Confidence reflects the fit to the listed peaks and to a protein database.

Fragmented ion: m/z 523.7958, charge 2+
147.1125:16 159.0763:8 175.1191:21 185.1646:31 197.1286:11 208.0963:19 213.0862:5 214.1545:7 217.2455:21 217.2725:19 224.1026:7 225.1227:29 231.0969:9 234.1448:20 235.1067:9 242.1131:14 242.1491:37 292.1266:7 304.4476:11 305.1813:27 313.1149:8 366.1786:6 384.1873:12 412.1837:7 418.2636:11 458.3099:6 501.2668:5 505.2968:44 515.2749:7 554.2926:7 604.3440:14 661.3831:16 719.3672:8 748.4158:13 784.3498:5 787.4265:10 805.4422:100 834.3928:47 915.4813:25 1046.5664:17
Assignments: 147.1125: y1 +K; 234.1448: y2 +S; 305.1813: y3 +A; 418.2636: y4 +L; 505.2968: y5 +S; 661.3831: y7 +GV; 748.4158: y8 +S; 805.4422: y9 +G; 242.1491: b2 +LQ; 787.4265: y9-H2O; 915.4813: y10-H2O; 225.1227: b2-NH3; 214.1545: a2; 515.2749: prec-NH3^2+; 159.0763: int(AS)
Peptide: LQGSGVSLASK (prob. 0.99)
Molecular formula: C44H79N13O16; Mass error: +0.3 ppm; From protein: Neuroblast differentiation-associated protein AHNAK (AHNAK, Q09666)

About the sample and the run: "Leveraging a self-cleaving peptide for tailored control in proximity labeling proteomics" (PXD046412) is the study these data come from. The sample was prepared from Homo sapiens. Sample details: material: cells; extract: streptavidin pull-down of biotinylated proteins. Digested with trypsin. The peptides were measured on Q Exactive HF. Where isotope peaks gave a fragment's charge, it was converted to its singly charged m/z.